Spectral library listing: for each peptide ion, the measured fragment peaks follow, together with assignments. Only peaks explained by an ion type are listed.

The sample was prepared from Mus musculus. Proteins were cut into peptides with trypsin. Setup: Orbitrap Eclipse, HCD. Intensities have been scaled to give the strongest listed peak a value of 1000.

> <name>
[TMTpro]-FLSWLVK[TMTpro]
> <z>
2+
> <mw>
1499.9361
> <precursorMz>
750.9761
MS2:
  120.081,"522" (Imm-F)
  159.092,"270" (Imm-W)
  305.215,"999" (cleaved tag)
  424.289,"436" (a(1))
  451.320,"1000" (y(1))
  452.283,"946" (b(1))
  550.389,"455" (y(2))
  565.368,"359" (b(2))
  652.398,"447" (b(3))
  663.473,"228" (y(3))
  810.485,"279" (a(4))
  838.481,"202" (b(4))
  951.567,"349" (b(5))
$$$$
Confidence in the match: firm

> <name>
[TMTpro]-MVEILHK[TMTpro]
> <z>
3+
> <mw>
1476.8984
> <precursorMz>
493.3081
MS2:
  110.071,"250" (Imm-H)
  294.694,"481" (y(2)++)
  305.214,"120" (cleaved tag)
  436.255,"230" (b(1))
  451.320,"716" (y(1))
  535.323,"283" (b(2))
  588.379,"548" (y(2))
  636.370,"71" (a(3))
  664.366,"1000" (b(3))
  701.463,"101" (y(3))
  749.456,"60" (a(4))
  777.450,"584" (b(4))
  890.533,"302" (b(5))
$$$$
Confidence in the match: firm

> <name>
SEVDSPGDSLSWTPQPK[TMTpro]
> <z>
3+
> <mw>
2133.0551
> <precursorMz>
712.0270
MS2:
  159.092,"109" (Imm-W)
  189.087,"86" (a(2))
  198.124,"66" (internal PQ-CO)
  203.066,"21" (internal DS)
  217.082,"149" (b(2))
  226.119,"209" (internal PQ)
  270.109,"86" (internal PGD)
  274.119,"18" (internal SW)
  274.690,"62" (y(2)++)
  305.215,"34" (cleaved tag)
  316.151,"21" (b(3))
  357.141,"68" (internal DSPG)
  378.733,"18" (y(4)-NH3++)
  387.246,"19" (y(4)++)
  431.178,"16" (b(4))
  451.320,"139" (y(1))
  470.225,"24" (internal PGDSL)
  548.373,"1000" (y(2))
  557.257,"29" (internal PGDSLS)
  658.421,"21" (y(3)-H2O)
  659.406,"45" (y(3)-NH3)
  676.433,"21" (y(3))
  773.484,"175" (y(4))
  874.343,"16" (b(9))
  874.532,"23" (y(5))
$$$$
Confidence in the match: firm

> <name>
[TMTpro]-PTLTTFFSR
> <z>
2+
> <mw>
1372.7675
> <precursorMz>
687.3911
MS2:
  120.081,"996" (Imm-F)
  158.093,"375" (y(1)-NH3)
  175.119,"1000" (y(1))
  245.125,"297" (y(2)-NH3)
  305.215,"562" (cleaved tag)
  503.315,"521" (b(2))
  616.399,"406" (b(3))
  657.335,"529" (y(5))
  678.387,"651" (precursor-H2O++)
  699.436,"320" (b(4)-H2O)
  717.447,"576" (b(4))
  758.382,"755" (y(6))
  800.484,"912" (b(5)-H2O)
  818.496,"653" (b(5))
  871.466,"572" (y(7))
  972.520,"373" (y(8))
$$$$
Confidence in the match: firm

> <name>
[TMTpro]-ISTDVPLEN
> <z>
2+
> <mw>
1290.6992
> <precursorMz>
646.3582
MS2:
  183.149,"225" (internal PL-CO)
  211.144,"183" (internal PL)
  243.134,"41" (internal LE)
  244.093,"143" (y(2)-H2O)
  262.103,"44" (y(2))
  305.215,"27" (cleaved tag)
  340.187,"133" (internal PLE)
  375.187,"19" (y(3))
  390.304,"52" (a(1))
  418.298,"161" (b(1))
  454.230,"16" (y(4)-H2O)
  455.214,"42" (y(4)-NH3)
  472.240,"117" (y(4))
  505.330,"41" (b(2))
  588.368,"16" (b(3)-H2O)
  606.378,"35" (b(3))
  703.392,"32" (b(4)-H2O)
  721.405,"1000" (b(4))
  792.478,"89" (a(5))
  802.463,"21" (b(5)-H2O)
  820.473,"490" (b(5))
  917.525,"23" (b(6))
  1030.610,"27" (b(7))
$$$$
Confidence in the match: firm